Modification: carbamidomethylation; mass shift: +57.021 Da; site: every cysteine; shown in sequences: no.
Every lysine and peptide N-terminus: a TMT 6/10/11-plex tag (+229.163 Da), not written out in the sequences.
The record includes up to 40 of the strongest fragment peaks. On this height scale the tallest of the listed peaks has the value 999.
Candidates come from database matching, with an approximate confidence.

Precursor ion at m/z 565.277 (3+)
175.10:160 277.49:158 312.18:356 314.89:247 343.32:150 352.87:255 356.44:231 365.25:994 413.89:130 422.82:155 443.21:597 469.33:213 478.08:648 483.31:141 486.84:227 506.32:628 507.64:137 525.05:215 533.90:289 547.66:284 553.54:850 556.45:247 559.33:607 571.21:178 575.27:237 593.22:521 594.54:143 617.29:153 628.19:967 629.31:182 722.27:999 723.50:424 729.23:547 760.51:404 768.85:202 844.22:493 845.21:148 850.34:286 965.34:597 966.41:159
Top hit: IYSEQDTGQMHR
Assignment confidence: confident
PTMs: only the fixed ones | Elemental formula: C68[13C]4H113N20[15N]O24S | Theoretical neutral mass: 1692.8093 Da | Share of listed intensity explained: 70% | Backbone bonds with an ion: 10 of 11 | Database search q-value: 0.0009 | Protein: Pyruvate carboxylase, mitochondrial (PC, P11498) | Position in protein: 66-77 | Species: Homo sapiens | Residues the ladder does not order: I1-Y2
Interpreted peaks:
* 175.10 = y1
* 312.18 = y2
* 443.21 = y3
* 571.21 = y4
* 628.19 = y5
* 729.23 = y6
* 365.25 = y6++
* 844.22 = y7
* 422.82 = y7++
* 486.84 = y8++
* 594.54 = y10++
* 506.32 = b2
* 593.22 = b3
* 722.27 = b4
* 850.34 = b5
* 965.34 = b6
* 483.31 = b6++
* 533.90 = b7++
* 760.51 = b11++
* 575.27 = b3-H2O
* 617.29 = b9-H2O++
* 559.33 = precursor-H2O+++
* 629.31 = y5 isotope
* 845.21 = y7 isotope
* 966.41 = b6 isotope

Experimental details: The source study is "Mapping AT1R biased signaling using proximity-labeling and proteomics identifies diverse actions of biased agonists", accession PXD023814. In terms of species, the sample is from Homo sapiens. Conditions of this sample: material: cells (streptavidin-enriched proximity-labeled proteins); genotype: doxycycline-inducible AT1R-APEX overexpression; extract: biotin-streptavidin enrichment; method: TMT multiplexed labeling, Orbitrap. Enzyme used for proteolysis: trypsin. Which fragmentation method? CID. The fragment scans are low resolution (about ±0.5 m/z).